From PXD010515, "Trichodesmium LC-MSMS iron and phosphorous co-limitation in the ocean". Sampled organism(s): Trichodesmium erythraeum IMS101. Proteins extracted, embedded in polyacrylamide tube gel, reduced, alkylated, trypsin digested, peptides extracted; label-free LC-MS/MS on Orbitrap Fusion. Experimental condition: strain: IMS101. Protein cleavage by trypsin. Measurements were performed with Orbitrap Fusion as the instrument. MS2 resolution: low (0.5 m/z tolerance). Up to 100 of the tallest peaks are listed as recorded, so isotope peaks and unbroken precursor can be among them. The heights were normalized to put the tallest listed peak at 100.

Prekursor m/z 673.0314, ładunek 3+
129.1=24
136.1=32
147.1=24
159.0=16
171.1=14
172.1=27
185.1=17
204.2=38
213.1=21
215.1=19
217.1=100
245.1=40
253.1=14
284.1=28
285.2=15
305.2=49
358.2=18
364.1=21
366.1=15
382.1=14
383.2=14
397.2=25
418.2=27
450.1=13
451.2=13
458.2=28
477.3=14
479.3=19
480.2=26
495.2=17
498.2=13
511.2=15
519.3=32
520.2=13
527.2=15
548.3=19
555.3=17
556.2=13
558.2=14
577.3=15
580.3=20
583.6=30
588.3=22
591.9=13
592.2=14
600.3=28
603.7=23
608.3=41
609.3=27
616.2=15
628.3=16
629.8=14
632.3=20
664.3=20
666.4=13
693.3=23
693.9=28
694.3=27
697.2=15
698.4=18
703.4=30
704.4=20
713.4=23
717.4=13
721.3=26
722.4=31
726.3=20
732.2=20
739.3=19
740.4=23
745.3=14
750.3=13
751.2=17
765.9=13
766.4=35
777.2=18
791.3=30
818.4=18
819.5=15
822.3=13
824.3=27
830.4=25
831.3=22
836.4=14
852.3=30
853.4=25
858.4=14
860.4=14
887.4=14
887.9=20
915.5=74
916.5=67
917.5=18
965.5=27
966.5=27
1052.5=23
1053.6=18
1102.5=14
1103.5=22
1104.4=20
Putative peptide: MLLEHDLLHPDALTITGK (99%)
Modifications: none
Elemental formula: C90H149N23O27S
Calculated monoisotopic mass: 2016.0714 Da
Error: +0.5 ppm
Intensity explained: 37%
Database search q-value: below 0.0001
Stretches of unproven order: M1-L2, H5-D6
Matched peaks: y1-H2O at 129.1; y1 at 147.1; y2 at 204.2; a2 at 217.1; b2 at 245.1; y3 at 305.2; b3 at 358.2; y4 at 418.2; y9++ at 458.2; y5 at 519.3; y5 isotope at 520.2; b10++ at 600.3; y6 at 632.3; b12++ at 693.3; y7 at 703.4; b6-H2O at 721.3; b6 at 739.3; y14++ at 766.4; b14-H2O++ at 791.3; y8 at 818.4; y15++ at 830.4; b7 at 852.3; y9 at 915.5; b8 at 965.5; y10 at 1052.5; y10 isotope at 1053.6; b9 at 1102.5